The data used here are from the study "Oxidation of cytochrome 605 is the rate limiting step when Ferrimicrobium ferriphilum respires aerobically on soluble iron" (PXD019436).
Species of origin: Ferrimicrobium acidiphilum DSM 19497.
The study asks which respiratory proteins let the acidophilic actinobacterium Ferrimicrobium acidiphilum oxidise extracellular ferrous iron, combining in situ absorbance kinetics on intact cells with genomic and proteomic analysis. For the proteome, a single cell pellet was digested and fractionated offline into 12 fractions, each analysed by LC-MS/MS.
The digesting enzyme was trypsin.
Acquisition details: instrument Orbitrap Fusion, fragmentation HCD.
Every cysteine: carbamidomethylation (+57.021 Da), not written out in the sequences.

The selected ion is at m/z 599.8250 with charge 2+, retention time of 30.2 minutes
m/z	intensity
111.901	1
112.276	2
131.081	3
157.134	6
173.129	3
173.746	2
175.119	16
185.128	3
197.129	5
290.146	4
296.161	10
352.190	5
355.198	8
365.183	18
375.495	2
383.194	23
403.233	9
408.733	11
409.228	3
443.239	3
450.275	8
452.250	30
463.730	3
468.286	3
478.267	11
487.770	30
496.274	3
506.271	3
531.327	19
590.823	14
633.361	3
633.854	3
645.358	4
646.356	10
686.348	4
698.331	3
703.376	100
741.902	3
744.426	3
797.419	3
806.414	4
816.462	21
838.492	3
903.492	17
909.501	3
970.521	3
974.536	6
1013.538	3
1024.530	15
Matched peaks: 175.12 [y1 +R], 290.15 [y2 +D], 403.23 [y3 +L], 531.33 [y4 +K], 646.36 [y5 +D], 703.38 [y6 +G], 352.19 [y6++], 816.46 [y7 +I], 408.73 [y7++], 903.49 [y8 +S], 452.25 [y8++], 974.54 [y9 +A], 487.77 [y9++], 296.16 [b3 +[Gln->pyro-Glu]-QIA], 383.19 [b4 +S], 496.27 [b5 +I], 909.50 [b9], 1024.53 [b10 +D], 686.35 [y6-NH3], 443.24 [y8-H2O++], 365.18 [b4-H2O], 478.27 [b5-H2O], 197.13 [a2], 355.20 [a4], 468.29 [a5], 590.82 [parent-H2O++], 157.13 [internal IA-CO], 185.13 [internal IA]
Sequence: [Gln->pyro-Glu]-QIASIGDKLDR
P(correct): 0.99
Elemental formula: C51H87N15O18
Precursor error: +0.1 ppm
Explained intensity: 86%
Bond coverage: 9 of 10
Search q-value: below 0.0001
Source protein: Chromosome partition protein Smc (smc2, A0A0D8FWG2)
Taxon: Ferrimicrobium acidiphilum
Observed mass: 1197.635 Da